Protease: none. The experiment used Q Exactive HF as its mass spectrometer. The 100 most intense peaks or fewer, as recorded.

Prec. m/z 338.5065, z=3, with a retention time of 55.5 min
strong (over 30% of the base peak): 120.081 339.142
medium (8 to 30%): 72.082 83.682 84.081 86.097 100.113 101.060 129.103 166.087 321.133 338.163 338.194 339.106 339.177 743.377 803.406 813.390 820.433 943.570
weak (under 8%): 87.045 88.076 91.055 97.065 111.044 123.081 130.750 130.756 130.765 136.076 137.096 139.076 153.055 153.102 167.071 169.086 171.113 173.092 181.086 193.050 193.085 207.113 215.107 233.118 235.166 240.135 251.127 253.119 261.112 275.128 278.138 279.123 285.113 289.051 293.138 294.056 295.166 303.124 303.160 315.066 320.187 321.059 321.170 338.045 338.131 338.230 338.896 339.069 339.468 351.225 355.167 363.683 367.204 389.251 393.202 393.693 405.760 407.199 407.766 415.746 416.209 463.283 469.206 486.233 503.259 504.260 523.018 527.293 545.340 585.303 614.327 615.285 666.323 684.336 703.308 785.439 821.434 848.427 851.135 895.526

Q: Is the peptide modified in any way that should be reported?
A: No, none to report.

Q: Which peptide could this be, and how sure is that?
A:
1) KENGGKFSF | very high

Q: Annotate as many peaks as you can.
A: 84.081 imm(K-NH3), 120.081 imm(F), 166.087 y1, 215.107 b4++, 240.135 b2-H2O, 253.119 y2, 355.167 b3-NH3, 416.209 b8-NH3++, 469.206 b5-NH3, 486.233 b5, 585.303 y5, 614.327 b6, 743.377 b7-H2O, 820.433 a8, 821.434 a8 13C, 848.427 b8

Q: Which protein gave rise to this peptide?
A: Protein mono-ADP-ribosyltransferase PARP4 (PARP4, Q9UKK3), residues 31 to 39.

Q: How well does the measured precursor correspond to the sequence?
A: Theoretical m/z = 338.5065, thus error = -0.1 ppm.

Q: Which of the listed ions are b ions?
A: b4, b5, b6 and b8.

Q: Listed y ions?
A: y1, y2 and y5.